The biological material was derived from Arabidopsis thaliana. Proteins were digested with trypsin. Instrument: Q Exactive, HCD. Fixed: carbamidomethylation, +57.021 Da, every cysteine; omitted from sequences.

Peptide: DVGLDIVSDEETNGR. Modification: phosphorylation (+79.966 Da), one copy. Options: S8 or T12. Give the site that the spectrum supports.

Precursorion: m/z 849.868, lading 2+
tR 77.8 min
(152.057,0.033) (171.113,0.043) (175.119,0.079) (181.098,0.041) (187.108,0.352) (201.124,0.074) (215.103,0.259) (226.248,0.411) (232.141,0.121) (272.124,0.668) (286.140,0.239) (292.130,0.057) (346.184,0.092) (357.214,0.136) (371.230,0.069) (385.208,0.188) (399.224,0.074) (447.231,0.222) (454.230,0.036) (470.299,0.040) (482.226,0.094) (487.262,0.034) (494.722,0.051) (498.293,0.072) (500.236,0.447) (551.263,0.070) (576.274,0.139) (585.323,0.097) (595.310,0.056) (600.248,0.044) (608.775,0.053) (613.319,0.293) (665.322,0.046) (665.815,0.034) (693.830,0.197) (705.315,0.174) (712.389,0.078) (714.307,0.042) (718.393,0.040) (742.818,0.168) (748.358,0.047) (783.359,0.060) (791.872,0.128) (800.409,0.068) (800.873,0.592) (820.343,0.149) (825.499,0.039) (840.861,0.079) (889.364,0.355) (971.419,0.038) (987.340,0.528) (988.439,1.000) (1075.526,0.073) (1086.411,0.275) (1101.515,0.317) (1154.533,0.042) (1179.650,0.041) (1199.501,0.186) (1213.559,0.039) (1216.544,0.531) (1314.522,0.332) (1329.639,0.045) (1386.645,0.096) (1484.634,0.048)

The site is S8, that is, DVGLDIVS[Phospho]DEETNGR. The ion evidence from y4 at 447.231, y6 at 705.315 and y7 at 820.343 matches a modified S8 and not a modification on T12.

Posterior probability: 0.99
Annotation:
171.11,int. GL
175.12,y1
187.11,a2
215.10,b2
232.14,y2
272.12,b3
286.14,int. GLD
346.18,y3
357.21,a4
385.21,b4
399.22,int. GLDI
447.23,y4
482.23,b5-H2O
494.72,y9-H3PO4 2+
500.24,b5
551.26,y10-H3PO4 2+
576.27,y5
585.32,a6
595.31,b6-H2O
600.25,y10 2+
608.78,y11-H3PO4 2+
613.32,b6
665.32,y12-H3PO4 2+
693.83,y13-H3PO4 2+
705.32,y6
712.39,b7
714.31,y12 2+
742.82,y13 2+
800.87,parent-H3PO4 2+
820.34,y7
840.86,parent-H2O 2+
889.36,y8-H3PO4
987.34,y8
988.44,y9-H3PO4
1086.41,y9
1101.52,y10-H3PO4
1199.50,y10
1216.54,y11-H3PO4
1314.52,y11
1329.64,y12-H3PO4
1386.65,y13-H3PO4
1484.63,y13